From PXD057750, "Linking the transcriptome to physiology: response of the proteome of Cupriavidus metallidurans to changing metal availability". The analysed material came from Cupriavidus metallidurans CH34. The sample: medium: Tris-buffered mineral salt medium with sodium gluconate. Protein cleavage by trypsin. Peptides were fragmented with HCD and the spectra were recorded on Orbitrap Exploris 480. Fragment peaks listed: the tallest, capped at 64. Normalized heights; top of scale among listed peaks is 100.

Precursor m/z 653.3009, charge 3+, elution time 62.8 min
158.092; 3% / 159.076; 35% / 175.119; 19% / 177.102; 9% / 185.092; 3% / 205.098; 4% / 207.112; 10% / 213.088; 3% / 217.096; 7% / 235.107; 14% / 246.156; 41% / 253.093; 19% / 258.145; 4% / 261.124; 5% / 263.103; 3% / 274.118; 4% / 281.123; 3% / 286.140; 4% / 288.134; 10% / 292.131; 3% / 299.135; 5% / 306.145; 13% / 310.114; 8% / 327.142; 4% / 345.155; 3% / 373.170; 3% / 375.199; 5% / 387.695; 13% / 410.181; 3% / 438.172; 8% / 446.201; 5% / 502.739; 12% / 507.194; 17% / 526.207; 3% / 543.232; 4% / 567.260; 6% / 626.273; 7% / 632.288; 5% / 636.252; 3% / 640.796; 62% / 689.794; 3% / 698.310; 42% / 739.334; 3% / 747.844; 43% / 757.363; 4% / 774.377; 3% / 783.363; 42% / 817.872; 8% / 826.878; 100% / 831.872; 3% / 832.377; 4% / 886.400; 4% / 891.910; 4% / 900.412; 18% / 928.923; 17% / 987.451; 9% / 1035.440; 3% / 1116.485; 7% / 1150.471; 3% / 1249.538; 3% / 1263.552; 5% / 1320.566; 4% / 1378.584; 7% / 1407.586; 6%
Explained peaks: {"158.092": "y1-NH3", "159.076": "b2", "175.119": "y1", "177.102": "int(GF-CO)", "205.098": "int(GF)", "207.112": "int(FS-CO)", "217.096": "int(FS-H2O)", "235.107": "int(FS)", "246.156": "y2", "258.145": "int(SAV)", "263.103": "int(DF)", "274.118": "int(GFS-H2O)", "286.140": "int(AVD)", "288.134": "b3-H2O", "292.131": "int(GFS)", "306.145": "b3", "373.170": "int(SAVD)", "375.199": "y3", "387.695": "y6++", "446.201": "b5-H2O", "502.739": "y8++", "567.260": "y9++", "632.288": "y10-NH3++", "640.796": "y10++", "689.794": "y11-NH3++", "698.310": "y11++", "739.334": "y12-NH3++", "747.844": "y12++", "757.363": "y6-NH3", "774.377": "y6", "783.363": "y13++", "817.872": "y14-H2O++", "826.878": "y14++", "886.400": "y7-NH3", "900.412": "y15++", "928.923": "y16++", "987.451": "y8-NH3", "1116.485": "y9-NH3", "1263.552": "y10-NH3", "1378.584": "y11-NH3"}
Top candidate: TGFSAVDFETENREEAR, high, 99%
Chemical formula: C82H124N24O32; Theoretical neutral mass: 1956.8813 Da; Error: -0.2 ppm; Share of listed intensity explained: 82%; Cleavages seen: 13 of 16; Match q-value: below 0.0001; Protein's organism: Cupriavidus metallidurans